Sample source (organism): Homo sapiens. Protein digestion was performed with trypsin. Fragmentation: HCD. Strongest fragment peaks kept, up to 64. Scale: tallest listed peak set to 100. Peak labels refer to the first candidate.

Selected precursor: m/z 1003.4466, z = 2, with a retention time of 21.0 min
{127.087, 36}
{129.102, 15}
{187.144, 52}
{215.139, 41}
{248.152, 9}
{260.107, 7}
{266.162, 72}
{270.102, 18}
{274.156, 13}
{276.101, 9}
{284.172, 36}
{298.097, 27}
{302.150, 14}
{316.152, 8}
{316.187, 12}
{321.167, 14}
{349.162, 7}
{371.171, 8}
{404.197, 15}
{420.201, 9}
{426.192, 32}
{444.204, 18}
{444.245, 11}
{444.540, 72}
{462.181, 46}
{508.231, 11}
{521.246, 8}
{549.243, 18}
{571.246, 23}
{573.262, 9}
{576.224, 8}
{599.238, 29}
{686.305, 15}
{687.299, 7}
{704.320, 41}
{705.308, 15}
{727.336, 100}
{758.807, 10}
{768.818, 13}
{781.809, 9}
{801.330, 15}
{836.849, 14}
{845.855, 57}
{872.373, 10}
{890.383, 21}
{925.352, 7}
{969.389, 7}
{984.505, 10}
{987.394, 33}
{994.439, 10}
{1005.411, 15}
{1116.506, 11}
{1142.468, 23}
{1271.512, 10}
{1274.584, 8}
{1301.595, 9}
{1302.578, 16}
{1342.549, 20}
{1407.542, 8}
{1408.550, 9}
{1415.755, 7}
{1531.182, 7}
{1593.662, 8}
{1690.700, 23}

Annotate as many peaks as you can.
y2 284.172 | y3 444.204 | y5 704.320 | y7 890.383 | y8 1005.411 | y9 1142.468 | y10 1271.512 | y11 1342.549 | y13^2 768.818 | y14 1593.662 | y15 1690.700 | y15^2 845.855 | b2 215.139 | b3 316.187 | b11 1116.506 | b13 1302.578 | y1-H2O 129.102 | y2-H2O 266.162 | y3-H2O 426.192 | y5-NH3 687.299 | y8-H2O 987.394 | y15-H2O^2 836.849 | a2 187.144 | a13 1274.584 | parent-H2O^2 994.439 | internal-PGGH 349.162 | internal-PGGHA 420.201 | internal-PGGHAE 549.243

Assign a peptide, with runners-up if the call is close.
  TLTPGGHAEHDGQ(deam)PYC(cam)HK | firm, 99%

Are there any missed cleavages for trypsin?
Zero missed sites.

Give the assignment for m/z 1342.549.
At m/z 1342.549 the ion is y11, which denotes the last 11 residues (AEHDGQPYCHK), charge 1+.